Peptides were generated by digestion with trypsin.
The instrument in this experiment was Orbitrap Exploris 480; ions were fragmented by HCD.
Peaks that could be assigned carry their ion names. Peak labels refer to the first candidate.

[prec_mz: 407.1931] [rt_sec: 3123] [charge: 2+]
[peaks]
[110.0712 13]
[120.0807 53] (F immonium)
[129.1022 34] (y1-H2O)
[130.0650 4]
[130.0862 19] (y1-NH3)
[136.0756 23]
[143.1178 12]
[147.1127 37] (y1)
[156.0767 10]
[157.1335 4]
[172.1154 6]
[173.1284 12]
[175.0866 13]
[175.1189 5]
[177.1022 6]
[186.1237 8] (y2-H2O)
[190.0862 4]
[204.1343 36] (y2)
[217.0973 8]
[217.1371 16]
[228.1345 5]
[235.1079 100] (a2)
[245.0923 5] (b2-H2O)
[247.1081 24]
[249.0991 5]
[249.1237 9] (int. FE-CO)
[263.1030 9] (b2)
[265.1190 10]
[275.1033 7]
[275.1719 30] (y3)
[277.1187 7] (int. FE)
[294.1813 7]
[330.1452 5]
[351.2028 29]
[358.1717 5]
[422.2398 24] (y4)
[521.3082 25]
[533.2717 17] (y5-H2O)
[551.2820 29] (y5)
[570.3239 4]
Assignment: DFEFAGK (very strong, 99%)
Elemental formula: C38H52N8O12
Precursor error: +1.4 ppm
Matched intensity: 61%
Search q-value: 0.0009
Measured neutral mass: 812.372 Da
Order not shown by the fragments: D1-F2